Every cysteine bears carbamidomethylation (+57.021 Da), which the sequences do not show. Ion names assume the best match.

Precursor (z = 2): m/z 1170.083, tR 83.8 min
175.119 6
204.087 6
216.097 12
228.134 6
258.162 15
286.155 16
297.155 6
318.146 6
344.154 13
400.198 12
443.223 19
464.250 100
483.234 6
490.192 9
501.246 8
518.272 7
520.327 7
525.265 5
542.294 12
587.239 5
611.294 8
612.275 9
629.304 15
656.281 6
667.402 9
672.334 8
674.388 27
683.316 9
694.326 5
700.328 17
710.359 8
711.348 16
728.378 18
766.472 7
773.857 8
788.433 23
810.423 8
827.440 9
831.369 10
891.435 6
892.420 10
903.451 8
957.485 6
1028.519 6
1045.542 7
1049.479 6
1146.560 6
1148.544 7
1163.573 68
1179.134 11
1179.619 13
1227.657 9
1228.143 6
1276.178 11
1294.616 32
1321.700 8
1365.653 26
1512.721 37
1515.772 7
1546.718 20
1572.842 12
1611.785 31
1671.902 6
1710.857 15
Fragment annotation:
- 464.250: y(4)
- 674.388: y(6) +PI
- 788.433: y(7) +N
- 903.451: y(8) +D
- 1163.573: y(10) +PY
- 1294.616: y(11) +M
- 1365.653: y(12) +A
- 1512.721: y(13) +F
- 1611.785: y(14) +V
- 1710.857: y(15) +V
- 286.155: b(2) +WV
- 400.198: b(3) +N
- 501.246: b(4) +T
- 629.304: b(5) +Q
- 728.378: b(6) +V
- 827.440: b(7) +V
- 1045.542: b(9) +FA
- 483.234: b(4)-H2O
- 611.294: b(5)-H2O
- 612.275: b(5)-NH3
- 710.359: b(6)-H2O
- 711.348: b(6)-NH3
- 810.423: b(7)-NH3
- 957.485: b(8)-NH3
- 1028.519: b(9)-NH3
- 258.162: a(2)
- 216.097: internal NT
- 228.134: internal QV
- 318.146: internal PGY
- 344.154: internal NTQ
- 443.223: internal VNTQ
- 490.192: internal PYDN
- 700.328: internal PYDNPI
Peptide: WVNTQVVFAMPYDNPIPGYK [near certain, 99%]
Share of listed intensity explained: 71%
Cleavages seen: 13 of 19
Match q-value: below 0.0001
Protein match: Alpha-1,4 glucan phosphorylase (100117812, A0A7M7H8P1)
Precursor neutral mass: 2338.151 Da
Order taken from the database: W1-V2, P11-Y12, P15-I16, P17-K20

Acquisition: The sample is from Nasonia vitripennis. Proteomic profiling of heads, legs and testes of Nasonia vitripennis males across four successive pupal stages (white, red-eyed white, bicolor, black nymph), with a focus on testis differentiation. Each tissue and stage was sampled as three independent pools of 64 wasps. enzyme=trypsin. These spectra were measured on Q Exactive HF.